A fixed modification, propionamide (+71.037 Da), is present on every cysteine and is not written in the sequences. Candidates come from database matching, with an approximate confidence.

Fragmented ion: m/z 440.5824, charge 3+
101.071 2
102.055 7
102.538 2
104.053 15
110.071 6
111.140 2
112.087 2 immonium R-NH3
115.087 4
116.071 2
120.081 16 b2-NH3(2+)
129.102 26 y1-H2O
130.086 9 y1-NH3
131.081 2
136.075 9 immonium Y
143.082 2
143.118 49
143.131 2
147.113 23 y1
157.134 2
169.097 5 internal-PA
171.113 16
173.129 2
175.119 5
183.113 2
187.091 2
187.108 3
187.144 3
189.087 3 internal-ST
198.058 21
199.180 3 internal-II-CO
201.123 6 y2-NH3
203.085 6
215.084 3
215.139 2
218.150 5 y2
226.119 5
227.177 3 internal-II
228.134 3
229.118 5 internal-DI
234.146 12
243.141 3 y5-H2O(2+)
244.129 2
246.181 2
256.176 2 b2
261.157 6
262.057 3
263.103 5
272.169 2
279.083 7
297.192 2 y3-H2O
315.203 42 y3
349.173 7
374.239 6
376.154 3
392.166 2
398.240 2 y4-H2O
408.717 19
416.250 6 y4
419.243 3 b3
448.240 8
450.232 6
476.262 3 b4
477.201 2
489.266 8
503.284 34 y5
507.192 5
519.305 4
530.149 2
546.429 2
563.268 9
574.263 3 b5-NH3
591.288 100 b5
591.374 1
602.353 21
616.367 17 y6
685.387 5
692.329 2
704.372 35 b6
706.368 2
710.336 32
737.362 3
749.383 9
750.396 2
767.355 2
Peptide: RVYGDIISTPAK - very high
Modifications: none; Calculated mass: 1318.7245 Da; Backbone bonds with an ion: 10 of 11; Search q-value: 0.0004; Protein match: Succinate-semialdehyde dehydrogenase (ALDH5A1, A0AAA9TXM1); Protein's organism: Bos taurus; Observed mass: 1318.725 Da
Probable second peptide in the scan: MM[Oxidation]LDLNK, 2+, precursor 440.72. Ions: y2 261.157, b2 279.083, y3 374.239, b3 392.166, y4 489.266, b4 507.192, y5 602.353, y6 749.383

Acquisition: The biological source of the sample is Bos taurus. Enzyme: trypsin. MS/MS acquired on Q Exactive HF.